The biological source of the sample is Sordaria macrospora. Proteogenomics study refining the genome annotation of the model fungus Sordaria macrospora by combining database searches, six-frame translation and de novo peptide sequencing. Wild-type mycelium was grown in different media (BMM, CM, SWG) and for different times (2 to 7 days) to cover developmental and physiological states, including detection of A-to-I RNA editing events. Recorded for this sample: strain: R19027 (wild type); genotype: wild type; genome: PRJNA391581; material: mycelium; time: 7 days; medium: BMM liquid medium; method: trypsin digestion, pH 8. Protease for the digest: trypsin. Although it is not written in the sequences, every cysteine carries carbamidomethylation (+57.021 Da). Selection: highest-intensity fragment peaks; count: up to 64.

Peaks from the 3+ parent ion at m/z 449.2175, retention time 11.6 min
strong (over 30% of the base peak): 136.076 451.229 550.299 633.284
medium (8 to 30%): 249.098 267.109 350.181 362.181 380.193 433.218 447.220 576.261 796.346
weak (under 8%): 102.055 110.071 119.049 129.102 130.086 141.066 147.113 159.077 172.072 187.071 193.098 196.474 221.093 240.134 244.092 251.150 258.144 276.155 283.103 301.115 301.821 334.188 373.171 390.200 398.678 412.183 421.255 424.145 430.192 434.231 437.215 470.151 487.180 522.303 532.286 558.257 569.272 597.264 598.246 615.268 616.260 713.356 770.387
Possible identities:
1) EHIAVYGEGNEK, probability 99%
PTMs: none; Share of listed intensity explained: 91%; Bonds covered: 10 of 11; Protein: Glutamine synthetase (SMACR_09041, A0A8S8ZJC2); Protein positions: 286-297; Measured neutral mass: 1344.631 Da; Residues the ladder does not order: E1-H2
Assignments:
102.055 → a1
110.071 → immonium H
129.102 → y1-H2O
130.086 → y1-NH3
136.076 → immonium Y
147.113 → y1
159.077 → GE-CO internal
172.072 → GN internal
187.071 → GE internal
193.098 → YG-CO internal
221.093 → YG internal
244.092 → NE internal
249.098 → b2-H2O
251.150 → HI internal
258.144 → y2-H2O
267.109 → b2
276.155 → y2
283.103 → EGN-H2O internal
301.115 → EGN internal
362.181 → b3-H2O
373.171 → y3-NH3
380.193 → b3
390.200 → y3
398.678 → y7^2
421.255 → HIAV internal
430.192 → y4-NH3
433.218 → b4-H2O
447.220 → y4
451.229 → b4
522.303 → a5
532.286 → b5-H2O
550.299 → b5
558.257 → y5-H2O
576.261 → y5
615.268 → y6-H2O
616.260 → y6-NH3
633.284 → y6
713.356 → b6
770.387 → b7
796.346 → y7